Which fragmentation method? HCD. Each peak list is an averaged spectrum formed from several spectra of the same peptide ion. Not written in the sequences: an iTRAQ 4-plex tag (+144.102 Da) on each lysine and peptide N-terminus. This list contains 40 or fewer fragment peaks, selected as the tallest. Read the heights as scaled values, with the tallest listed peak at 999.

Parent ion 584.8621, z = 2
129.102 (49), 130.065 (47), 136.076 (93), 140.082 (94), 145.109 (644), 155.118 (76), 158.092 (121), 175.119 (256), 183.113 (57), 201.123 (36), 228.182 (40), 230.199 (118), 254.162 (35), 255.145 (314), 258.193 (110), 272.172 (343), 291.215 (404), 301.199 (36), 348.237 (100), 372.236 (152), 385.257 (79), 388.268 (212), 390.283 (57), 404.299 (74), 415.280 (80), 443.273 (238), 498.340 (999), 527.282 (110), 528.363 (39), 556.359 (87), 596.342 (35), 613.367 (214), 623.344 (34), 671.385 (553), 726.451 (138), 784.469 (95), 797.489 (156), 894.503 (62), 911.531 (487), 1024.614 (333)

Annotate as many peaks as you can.
y1 +R	175.119
y2 +P	272.172
y3 +I	385.257
y4 +L	498.340
y5 +D	613.367
y6 +L	726.451
y7 +A	797.489
y8 +N	911.531
b1 +I	258.193
b2 +N	372.236
b3 +A	443.273
b4 +L	556.359
b5 +D	671.385
b6 +L	784.469
y1-NH3	158.092
y2-H2O	254.162
y2-NH3	255.145
y5-NH3	596.342
y8-NH3	894.503
a1	230.199
a3	415.280
a4	528.363
whole tag	145.109

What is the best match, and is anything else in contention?
INALDLIPR
Confidence in the match: 0.99

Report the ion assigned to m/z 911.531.
mz=911.531; ion=y8; description=the last 8 residues (NALDLIPR), charge 1+

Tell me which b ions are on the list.
b1, b2, b3, b4, b5 and b6.